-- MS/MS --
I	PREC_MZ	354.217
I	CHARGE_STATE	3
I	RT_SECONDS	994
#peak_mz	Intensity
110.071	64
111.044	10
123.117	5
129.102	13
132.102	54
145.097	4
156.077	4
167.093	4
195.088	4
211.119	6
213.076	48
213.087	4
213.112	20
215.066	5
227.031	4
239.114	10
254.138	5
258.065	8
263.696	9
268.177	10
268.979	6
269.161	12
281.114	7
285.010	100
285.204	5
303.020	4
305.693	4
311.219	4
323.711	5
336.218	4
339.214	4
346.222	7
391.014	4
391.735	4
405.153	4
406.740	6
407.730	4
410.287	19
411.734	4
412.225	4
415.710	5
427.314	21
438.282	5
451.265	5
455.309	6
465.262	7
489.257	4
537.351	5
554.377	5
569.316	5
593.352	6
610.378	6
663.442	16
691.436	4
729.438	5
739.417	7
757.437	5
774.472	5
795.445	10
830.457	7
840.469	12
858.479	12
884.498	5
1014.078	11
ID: KRAVVHTHL - 0.99
Elemental formula: C47H81N17O11; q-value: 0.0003
Fragment assignments: {"110.07": "immonium H", "132.10": "y1+", "254.14": "y4++", "268.18": "b2-NH3+", "269.16": "y2+", "285.20": "b2+", "339.21": "b3-NH3+", "346.22": "b6++", "427.31": "a4+", "438.28": "b4-NH3+", "455.31": "b4+", "489.26": "y4-H2O+", "537.35": "b5-NH3+", "554.38": "b5+", "663.44": "a6+", "691.44": "b6+", "774.47": "b7-H2O+"}

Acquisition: The sample is from Homo sapiens. A protease was not used on the sample before the peptides were measured. Spectra from orbitrap.